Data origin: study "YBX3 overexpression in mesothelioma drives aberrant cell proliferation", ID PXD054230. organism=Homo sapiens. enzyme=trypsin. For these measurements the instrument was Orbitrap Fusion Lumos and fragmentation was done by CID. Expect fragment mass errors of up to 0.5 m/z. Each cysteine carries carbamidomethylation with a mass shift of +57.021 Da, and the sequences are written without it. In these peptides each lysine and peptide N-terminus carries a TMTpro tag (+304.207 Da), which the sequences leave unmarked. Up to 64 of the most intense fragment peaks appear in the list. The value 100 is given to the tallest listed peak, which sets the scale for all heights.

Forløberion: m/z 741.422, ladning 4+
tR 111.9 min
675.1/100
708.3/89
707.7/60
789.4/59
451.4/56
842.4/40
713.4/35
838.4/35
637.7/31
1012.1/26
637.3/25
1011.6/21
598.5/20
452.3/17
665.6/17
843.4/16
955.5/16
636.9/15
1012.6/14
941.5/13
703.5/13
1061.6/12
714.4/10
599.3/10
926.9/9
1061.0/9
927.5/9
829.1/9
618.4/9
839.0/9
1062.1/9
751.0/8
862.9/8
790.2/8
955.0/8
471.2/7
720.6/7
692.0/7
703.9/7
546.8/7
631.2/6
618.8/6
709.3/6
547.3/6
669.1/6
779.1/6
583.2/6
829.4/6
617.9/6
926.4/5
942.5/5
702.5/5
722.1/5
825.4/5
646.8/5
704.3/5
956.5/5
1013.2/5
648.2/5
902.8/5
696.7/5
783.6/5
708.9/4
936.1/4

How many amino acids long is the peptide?
It has 18 residues.

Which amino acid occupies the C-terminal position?
Lysine (K).

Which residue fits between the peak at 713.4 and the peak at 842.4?
Gap of 129.0 observed, consistent with residue mass 129.0 for glutamate (E).

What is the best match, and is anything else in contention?
LKLEAELGNM[Oxidation]QGLVEDFK
How sure: firm, 99%
Could also be: -

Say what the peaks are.
451.4	y1
598.5	y2
713.4	y3
842.4	y4
941.5	y5
751.0	y10++
936.1	y14++
703.5	b7++
789.4	b9++
955.5	b12++
1011.6	b13++
1061.6	b14++
926.9	y14-H2O++ or b11++
452.3	y1 M+1
599.3	y2 M+1
714.4	y3 M+1
843.4	y4 M+1
942.5	y5 M+1